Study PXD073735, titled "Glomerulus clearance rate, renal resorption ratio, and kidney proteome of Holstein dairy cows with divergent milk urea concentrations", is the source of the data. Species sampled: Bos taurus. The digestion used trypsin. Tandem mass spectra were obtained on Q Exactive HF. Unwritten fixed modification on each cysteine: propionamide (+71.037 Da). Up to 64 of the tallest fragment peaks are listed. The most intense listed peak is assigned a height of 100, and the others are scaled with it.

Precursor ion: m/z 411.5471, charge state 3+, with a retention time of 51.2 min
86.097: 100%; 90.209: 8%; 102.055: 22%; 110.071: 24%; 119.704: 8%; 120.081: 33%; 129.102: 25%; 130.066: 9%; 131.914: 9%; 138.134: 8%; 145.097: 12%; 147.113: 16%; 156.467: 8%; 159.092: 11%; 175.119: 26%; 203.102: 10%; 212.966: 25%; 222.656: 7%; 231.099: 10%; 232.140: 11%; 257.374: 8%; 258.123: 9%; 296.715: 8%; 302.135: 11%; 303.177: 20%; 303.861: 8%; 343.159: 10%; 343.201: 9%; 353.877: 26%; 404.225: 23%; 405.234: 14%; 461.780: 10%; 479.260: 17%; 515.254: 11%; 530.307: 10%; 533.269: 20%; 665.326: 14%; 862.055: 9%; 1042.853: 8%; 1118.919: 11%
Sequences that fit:
#1 TEAWVLETAGR: 99%
PTMs: none
Chemical formula: C54H85N15O18
Calculated monoisotopic mass: 1231.6197 Da
Explained intensity: 43%
Taxon: Bos taurus
Fragment matches:
mz,ion
86.097,L/I immonium
102.055,E immonium
159.092,W immonium
175.119,y1
203.102,a2
231.099,b2
232.140,y2
302.135,b3
303.177,y3
404.225,y4
515.254,y5-H2O
533.269,y5